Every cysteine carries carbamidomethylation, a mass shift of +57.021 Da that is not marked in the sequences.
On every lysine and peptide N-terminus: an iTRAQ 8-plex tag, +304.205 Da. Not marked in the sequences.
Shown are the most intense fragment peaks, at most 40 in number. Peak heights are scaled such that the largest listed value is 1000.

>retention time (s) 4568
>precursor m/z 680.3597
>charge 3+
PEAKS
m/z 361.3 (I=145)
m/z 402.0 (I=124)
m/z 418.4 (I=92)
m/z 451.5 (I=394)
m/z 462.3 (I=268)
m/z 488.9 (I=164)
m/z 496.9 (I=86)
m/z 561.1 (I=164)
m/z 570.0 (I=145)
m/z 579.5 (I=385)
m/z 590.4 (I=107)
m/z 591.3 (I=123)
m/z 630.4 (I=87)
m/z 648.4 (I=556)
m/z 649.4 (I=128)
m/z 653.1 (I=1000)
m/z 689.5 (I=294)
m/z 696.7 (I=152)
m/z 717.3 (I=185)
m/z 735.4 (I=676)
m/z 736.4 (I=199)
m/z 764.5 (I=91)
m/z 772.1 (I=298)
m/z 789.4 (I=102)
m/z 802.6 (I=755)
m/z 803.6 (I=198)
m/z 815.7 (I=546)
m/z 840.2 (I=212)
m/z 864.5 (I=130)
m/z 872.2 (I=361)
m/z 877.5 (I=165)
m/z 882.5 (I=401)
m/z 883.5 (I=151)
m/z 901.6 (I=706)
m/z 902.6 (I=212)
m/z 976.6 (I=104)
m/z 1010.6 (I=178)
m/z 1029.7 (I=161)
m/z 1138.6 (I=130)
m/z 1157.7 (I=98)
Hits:
1. IGDVLVQQFSGETGER (99%)
PTMs: only the fixed ones
Chemical formula: C81[13C]7H143N24[15N]O30
Cleavages seen: 12 of 15
Observed mass: 2038.057 Da
Labelled peaks: 653.1 is b9^2; 802.6 is b5; 901.6 is b6; 735.4 is y7; 648.4 is y6; 882.5 is y8; 451.5 is b6^2; 579.5 is b8^2; 689.5 is b4; 462.3 is y4; 902.6 is b6 13C; 840.2 is b13^2; 736.4 is y7 13C; 803.6 is b5 13C; 1010.6 is y9; 1029.7 is b7; 696.7 is b10^2; 883.5 is y8 13C; 570.0 is y10^2; 361.3 is y3; 1138.6 is y10; 864.5 is y8-H2O; 649.4 is y6 13C; 402.0 is b5^2; 591.3 is y5; 590.4 is b3; 789.4 is b12^2; 1157.7 is b8; 418.4 is b1; 630.4 is y6-H2O; 496.9 is y9-H2O^2

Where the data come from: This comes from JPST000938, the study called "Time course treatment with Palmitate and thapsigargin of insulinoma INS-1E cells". Sample from Rattus rattus. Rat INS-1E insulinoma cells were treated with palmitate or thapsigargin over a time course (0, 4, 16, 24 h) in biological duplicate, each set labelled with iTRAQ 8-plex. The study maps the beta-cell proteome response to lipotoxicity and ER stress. Sample conditions: material: INS-1E insulinoma cells; strain: INS-1E. Digested with trypsin. The mass spectrometer used was LTQ Orbitrap Velos, with CID as the fragmentation method. Fragment m/z values are accurate only to about 0.5.